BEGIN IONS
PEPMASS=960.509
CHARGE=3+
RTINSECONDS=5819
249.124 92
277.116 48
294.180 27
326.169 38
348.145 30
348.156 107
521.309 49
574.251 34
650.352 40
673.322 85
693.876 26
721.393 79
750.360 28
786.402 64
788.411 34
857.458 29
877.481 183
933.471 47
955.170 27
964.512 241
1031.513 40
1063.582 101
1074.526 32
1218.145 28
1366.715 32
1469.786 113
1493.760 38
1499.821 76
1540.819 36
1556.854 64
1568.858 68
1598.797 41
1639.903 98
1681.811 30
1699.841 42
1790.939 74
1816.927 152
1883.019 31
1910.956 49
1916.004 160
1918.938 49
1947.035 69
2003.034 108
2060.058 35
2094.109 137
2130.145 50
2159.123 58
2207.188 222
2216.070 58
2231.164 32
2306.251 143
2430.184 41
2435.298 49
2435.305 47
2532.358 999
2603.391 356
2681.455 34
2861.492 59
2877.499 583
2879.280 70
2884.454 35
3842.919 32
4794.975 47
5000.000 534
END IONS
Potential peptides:
1. FEAPEVLFRPSLLGMEVSGVAEQVFK | confident
Mods: none; Chemical formula: C133H207N31O38S; Monoisotopic mass: 2878.4939 Da; Matched intensity: 63%; Neutral mass: 2878.505 Da; Order not fixed by the main ion series: P10-L12, M15-E16, Q23-V24, F25-K26
Identified fragments: 2532.358 is y23 | 2603.391 is y24 | 964.512 is y9 | 2207.188 is y20 | 877.481 is y8 | 1916.004 is b17 | 1816.927 is b16 | 2306.251 is y21 | 2094.109 is y19 | 2003.034 is b18 | 348.156 is b3 | 1063.582 is y10 | 249.124 is a2 | 673.322 is b6 | 721.393 is y6 | 1499.821 is b13 | 1790.939 is y17 | 1947.035 is y18 | 1556.854 is b14 | 786.402 is b7 | 2159.123 is b20 | 521.309 is y4 | 2435.298 is y22 | 277.116 is b2 | 933.471 is b8 | 650.352 is y5 | 326.169 is int. PEV | 1493.760 is y14 | 2060.058 is b19 | 574.251 is b5 | 1366.715 is y25^2 | 1218.145 is y22^2 | 294.180 is y2 | 693.876 is b12^2

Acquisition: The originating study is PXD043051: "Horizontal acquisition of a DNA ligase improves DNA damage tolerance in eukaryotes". Species of origin: Adineta vaga. Sample details: material: whole animal soluble protein extract. The enzyme used for digestion was trypsin. The instrument used was timsTOF Pro.